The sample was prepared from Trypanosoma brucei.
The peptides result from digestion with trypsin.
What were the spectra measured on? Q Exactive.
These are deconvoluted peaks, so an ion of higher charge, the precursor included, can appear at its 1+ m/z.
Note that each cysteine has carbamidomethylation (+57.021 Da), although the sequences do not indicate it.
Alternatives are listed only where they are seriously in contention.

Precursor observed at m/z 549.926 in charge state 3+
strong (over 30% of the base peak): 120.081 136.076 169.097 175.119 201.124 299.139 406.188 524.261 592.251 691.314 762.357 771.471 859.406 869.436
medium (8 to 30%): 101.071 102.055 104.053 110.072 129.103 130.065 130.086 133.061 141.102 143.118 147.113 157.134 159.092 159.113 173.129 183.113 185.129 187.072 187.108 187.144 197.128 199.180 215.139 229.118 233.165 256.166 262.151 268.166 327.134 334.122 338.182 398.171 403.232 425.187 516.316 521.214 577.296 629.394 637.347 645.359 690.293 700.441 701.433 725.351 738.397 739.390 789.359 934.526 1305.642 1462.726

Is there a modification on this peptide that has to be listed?
Yes, namely oxidation on M2.

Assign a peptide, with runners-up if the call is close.
WM[Oxidation]LENVPAVADACR 98%

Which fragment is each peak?
* 859.41 = y8
* 592.25 = y5
* 175.12 = y1
* 691.31 = y6
* 762.36 = y7
* 406.19 = y3
* 521.21 = y4
* 159.09 = imm. W
* 789.36 = b6
* 104.05 = imm. M
* 102.06 = imm. E
* 690.29 = b5
* 334.12 = b2
* 268.17 = int(VPA)

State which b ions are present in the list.
b2, b5 and b6.

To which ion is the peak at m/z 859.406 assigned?
The ion y8 accounts for m/z 859.406: the last 8 residues (PAVADACR), charge 1+.